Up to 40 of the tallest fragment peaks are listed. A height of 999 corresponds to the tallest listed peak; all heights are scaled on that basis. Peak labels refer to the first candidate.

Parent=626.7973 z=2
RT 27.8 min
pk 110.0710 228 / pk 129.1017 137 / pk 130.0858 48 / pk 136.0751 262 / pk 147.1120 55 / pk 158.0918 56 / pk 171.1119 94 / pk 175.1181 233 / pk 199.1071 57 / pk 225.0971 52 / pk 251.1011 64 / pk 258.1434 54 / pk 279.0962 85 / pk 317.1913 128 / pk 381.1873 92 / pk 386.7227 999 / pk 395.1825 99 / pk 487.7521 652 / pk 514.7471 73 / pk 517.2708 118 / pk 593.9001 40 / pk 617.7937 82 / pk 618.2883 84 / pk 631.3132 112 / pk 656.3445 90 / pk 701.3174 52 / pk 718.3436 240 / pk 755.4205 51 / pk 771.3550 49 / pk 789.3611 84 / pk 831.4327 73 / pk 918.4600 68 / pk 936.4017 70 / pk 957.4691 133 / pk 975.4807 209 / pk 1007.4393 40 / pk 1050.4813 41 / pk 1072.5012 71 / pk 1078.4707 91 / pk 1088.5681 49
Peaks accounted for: 175.1181: y1; 317.1913: y3; 517.2708: y5; 386.7227: y7^2; 487.7521: y9^2; 279.0962: b2; 936.4017: b8; 1007.4393: b9; 1078.4707: b10; 158.0918: y1-NH3; 656.3445: y6-NH3; 957.4691: y9-NH3; 1072.5012: y10-NH3; 395.1825: b7-H2O^2; 251.1011: a2; 1050.4813: a10; 617.7937: prec-H2O^2; 618.2883: prec-NH3^2; 136.0751: imm. Y
Sequences that fit:
* YDSDVRAEAAR - 99%
Mods: none | Calculated mass: 1251.5844 Da | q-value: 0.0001 | From protein: Outer membrane protein assembly factor BamC (bamC, Q9KQ48) | Location: 203-213 | Measured neutral mass: 1251.580 Da | Order taken from the database: Y1-D2, S3-D4, V5-R6, A7-E8

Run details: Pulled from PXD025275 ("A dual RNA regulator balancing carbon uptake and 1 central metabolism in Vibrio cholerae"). The sample under study is from Vibrio cholerae O1 biovar El Tor str. N16961. Recorded for this sample: material: cell lysate immunoprecipitate; genotype: wild type with SPA-tagged vcdP over-expression plasmid; treatment: anti-FLAG pull-down; medium: LB; time: mid-log phase. Protease: trypsin. MS2 spectra: HCD, acquired on Q Exactive Plus.